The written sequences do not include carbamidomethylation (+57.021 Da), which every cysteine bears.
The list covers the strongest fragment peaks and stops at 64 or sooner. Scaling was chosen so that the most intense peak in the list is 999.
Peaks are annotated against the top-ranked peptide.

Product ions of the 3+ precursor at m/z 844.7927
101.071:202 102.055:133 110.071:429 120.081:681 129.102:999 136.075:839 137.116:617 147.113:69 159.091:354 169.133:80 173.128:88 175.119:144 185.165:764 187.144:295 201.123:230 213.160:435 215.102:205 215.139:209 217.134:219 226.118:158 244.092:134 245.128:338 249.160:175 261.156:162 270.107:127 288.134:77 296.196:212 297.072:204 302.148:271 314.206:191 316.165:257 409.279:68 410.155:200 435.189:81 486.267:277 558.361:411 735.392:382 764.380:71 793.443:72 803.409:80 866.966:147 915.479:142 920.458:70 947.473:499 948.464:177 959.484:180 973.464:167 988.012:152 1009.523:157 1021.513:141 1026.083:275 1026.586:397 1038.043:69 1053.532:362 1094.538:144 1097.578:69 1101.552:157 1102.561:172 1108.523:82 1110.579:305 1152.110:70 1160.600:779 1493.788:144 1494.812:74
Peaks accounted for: 101.071 imm(Q), 120.081 imm(F), 136.075 imm(Y), 159.091 imm(W), 175.119 y1, 185.165 a2, 187.144 internal IT-CO, 213.160 b2, 215.139 internal IT, 296.196 b3-H2O, 314.206 b3, 409.279 b4-H2O, 735.392 y5, 793.443 b13++, 866.966 y13++, 915.479 y14-NH3++, 947.473 y7, 988.012 y15++, 1053.532 y16++, 1101.552 y17-NH3++, 1160.600 y18++
Candidate: VITIMQNPRQYKIPDWFLNR
Conf.: 0.90
Theoretical neutral mass: 2531.3471 Da | Matched intensity: 45% | Cleavages seen: 8 of 19 | Measured neutral mass: 2531.356 Da | Order taken from the database: V1-I2, Q6-N7, P8-I13, P14-D15, W16-N19

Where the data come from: The origin of the sample is Homo sapiens. Digest: trypsin. Fragmentation type: HCD.